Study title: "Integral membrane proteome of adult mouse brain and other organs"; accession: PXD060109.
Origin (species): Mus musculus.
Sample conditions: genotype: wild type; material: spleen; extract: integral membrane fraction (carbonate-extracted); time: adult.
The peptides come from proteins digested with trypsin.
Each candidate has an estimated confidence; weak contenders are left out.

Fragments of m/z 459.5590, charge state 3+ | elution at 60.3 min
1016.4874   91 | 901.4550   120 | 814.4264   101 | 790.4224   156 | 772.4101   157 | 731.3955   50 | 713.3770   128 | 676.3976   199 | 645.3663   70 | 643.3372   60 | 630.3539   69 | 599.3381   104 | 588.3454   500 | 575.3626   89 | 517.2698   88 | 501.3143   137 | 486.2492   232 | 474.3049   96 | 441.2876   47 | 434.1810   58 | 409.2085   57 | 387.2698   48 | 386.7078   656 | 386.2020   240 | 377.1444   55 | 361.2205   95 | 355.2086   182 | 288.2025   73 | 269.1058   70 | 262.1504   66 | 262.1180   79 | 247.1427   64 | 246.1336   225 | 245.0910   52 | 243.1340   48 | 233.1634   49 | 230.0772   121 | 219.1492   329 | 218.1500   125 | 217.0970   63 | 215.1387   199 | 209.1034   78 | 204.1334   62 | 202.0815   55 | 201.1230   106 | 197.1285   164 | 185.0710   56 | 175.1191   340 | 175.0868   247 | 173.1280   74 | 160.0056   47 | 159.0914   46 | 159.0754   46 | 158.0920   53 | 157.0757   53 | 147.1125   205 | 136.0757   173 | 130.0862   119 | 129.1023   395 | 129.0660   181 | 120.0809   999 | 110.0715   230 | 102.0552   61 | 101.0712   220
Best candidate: VFNDSTNIMHAK
Certainty: secure
PTMs: none
Formula: C59H93N17O19S
Error: -0.2 ppm
Intensity explained: 38%
From protein: Cytochrome P450 4F3 (Cyp4f3, Q99N16)
Residues: 166-177
Precursor neutral mass: 1375.655 Da
Order taken from the database: V1-F2
Fragment assignments: 110.0715 Imm-H | 120.0809 Imm-F | 129.1023 y1-H2O | 130.0862 y1-NH3 | 147.1125 y1 | 201.1230 y2-NH3 | 218.1500 y2 | 219.1492 a2 | 247.1427 b2 | 355.2086 y3 | 377.1444 FND internal | 486.2492 y4 | 599.3381 y5 | 713.3770 y6 | 814.4264 y7 | 901.4550 y8 | 1016.4874 y9